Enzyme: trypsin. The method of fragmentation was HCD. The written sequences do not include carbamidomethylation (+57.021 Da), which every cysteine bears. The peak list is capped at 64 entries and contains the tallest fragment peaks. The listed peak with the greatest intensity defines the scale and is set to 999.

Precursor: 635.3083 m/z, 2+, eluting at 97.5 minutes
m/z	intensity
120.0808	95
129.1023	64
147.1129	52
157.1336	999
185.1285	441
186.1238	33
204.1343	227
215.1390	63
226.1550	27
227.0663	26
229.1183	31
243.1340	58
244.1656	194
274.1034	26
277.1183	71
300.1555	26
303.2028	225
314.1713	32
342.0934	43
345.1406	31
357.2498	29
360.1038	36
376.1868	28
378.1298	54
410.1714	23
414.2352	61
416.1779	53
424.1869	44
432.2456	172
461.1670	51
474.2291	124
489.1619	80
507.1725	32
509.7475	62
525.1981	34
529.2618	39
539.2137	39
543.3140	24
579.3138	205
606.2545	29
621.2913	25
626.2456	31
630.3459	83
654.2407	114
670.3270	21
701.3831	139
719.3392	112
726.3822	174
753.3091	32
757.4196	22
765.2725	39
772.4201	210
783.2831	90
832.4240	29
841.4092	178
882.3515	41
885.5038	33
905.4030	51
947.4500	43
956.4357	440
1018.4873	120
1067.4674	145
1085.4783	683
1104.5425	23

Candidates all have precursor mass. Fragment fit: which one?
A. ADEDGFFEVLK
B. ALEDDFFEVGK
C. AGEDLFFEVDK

(B)
b and y ion matches: 1 for A, 11 for B and 1 for C.

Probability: 0.90
Fragment matches:
120.0808  imm. F
129.1023  y_1-H2O
147.1129  y_1
157.1336  a_2
185.1285  b_2
186.1238  y_2-H2O
204.1343  y_2
215.1390  LE-CO internal
229.1183  EV internal
243.1340  LE internal
277.1183  FE internal
303.2028  y_3
314.1713  b_3
342.0934  EDD-H2O internal
360.1038  EDD internal
376.1868  FEV internal
378.1298  DDF internal
410.1714  DFF internal
414.2352  y_4-H2O
424.1869  FFE internal
432.2456  y_4
507.1725  EDDF internal
525.1981  DDFF internal
539.2137  DFFE internal
579.3138  y_5
726.3822  y_6
841.4092  y_7
956.4357  y_8
1067.4674  y_9-H2O
1085.4783  y_9